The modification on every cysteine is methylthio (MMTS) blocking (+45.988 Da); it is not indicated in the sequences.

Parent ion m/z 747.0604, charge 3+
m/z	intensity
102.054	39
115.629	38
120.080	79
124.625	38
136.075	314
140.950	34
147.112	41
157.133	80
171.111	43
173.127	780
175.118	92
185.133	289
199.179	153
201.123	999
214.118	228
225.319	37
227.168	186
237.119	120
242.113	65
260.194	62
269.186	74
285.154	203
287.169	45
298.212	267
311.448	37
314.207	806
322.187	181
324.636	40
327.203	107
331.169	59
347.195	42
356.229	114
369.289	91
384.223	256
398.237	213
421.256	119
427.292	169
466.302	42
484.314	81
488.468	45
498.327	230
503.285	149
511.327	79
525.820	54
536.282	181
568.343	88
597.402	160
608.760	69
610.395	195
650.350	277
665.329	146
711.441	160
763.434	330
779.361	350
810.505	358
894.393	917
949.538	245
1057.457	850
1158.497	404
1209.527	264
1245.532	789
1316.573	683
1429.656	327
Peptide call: SLLLAVNVLASTYDNEDVFR
Estimated confidence: very strong
PTMs: none
Elemental formula: C100H159N25O33
Calculated monoisotopic mass: 2238.1532 Da
Error: +2.7 ppm
Share of listed intensity explained: 75%
Protein: GLOBIN domain-containing protein (HPBE_LOCUS7986, A0A183FL83)
Location: 60-79
Explained peaks: 102.054 [imm(E)], 120.080 [imm(F)], 136.075 [imm(Y)], 171.111 [int(AV)], 173.127 [a2], 175.118 [y1], 201.123 [b2], 214.118 [int(VN)], 285.154 [int(AVN)], 298.212 [int(LLA)], 314.207 [b3], 322.187 [y2], 327.203 [int(NVL)], 384.223 [int(AVNV)], 398.237 [int(LAVN)], 421.256 [y3], 427.292 [b4], 498.327 [b5], 536.282 [y4], 597.402 [b6], 665.329 [y5], 711.441 [b7], 779.361 [y6], 810.505 [b8], 894.393 [y7], 1057.457 [y8], 1158.497 [y9], 1245.532 [y10], 1316.573 [y11], 1429.656 [y12]

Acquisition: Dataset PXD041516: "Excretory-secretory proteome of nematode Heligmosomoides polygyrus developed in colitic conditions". The biological material was derived from Heligmosomoides polygyrus bakeri. Conditions of this sample: material: excretory-secretory products; time: L4 stage (6 days post infection). The proteins had been digested by trypsin. MS/MS acquired on LTQ Orbitrap Elite.